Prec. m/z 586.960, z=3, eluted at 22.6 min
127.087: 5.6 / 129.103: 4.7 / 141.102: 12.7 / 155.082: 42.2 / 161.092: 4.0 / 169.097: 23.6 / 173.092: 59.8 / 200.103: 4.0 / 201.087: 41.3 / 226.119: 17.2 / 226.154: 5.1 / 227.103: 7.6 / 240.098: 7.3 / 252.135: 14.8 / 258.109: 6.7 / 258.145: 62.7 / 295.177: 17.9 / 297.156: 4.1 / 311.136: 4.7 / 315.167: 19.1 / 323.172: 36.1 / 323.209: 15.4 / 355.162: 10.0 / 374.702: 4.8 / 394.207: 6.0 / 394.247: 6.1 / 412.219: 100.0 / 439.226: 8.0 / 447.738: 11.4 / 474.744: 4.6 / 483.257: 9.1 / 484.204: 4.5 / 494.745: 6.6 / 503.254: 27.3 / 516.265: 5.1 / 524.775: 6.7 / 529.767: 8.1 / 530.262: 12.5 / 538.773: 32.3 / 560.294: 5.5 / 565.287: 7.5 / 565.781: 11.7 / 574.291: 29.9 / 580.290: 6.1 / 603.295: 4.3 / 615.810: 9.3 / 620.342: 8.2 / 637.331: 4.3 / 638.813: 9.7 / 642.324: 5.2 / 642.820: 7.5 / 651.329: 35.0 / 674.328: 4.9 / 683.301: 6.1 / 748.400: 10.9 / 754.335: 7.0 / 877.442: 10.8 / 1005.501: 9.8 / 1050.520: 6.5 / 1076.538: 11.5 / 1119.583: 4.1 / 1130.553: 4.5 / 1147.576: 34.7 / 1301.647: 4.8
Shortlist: {"AEPPKAPEQEQAAPGPAA": 0.85, "other": 0.15}
Share of listed intensity explained: 48% | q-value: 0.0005 | Organism: Homo sapiens | Specificity: one end was not made by the enzyme | Order not fixed by the main ion series: A1-E2, P3-Q9, E10-Q11
Peak assignments:
- 161.092: y2
- 258.145: y3
- 315.167: y4
- 412.219: y5
- 483.257: y6
- 201.087: b2
- 474.744: b9^2
- 603.295: b11^2
- 638.813: b12^2
- 674.328: b13^2
- 297.156: y4-H2O
- 530.262: b10-H2O^2
- 173.092: a2
- 226.119: internal-APG
- 252.135: internal-PGP
- 323.172: internal-APGP
- 323.209: internal-PPK
- 355.162: internal-PEQ
- 394.247: internal-PPKA
- 484.204: internal-PEQE
- 620.342: internal-PPKAPE
- 683.301: internal-PEQEQA

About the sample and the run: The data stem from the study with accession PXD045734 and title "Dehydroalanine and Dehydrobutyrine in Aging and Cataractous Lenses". Sample origin: Homo sapiens. The sample: material: lens fiber cells; extract: urea-insoluble fraction. Peptides were produced with trypsin as the protease. Mass spectrometer: Q Exactive. Fragmentation method: HCD.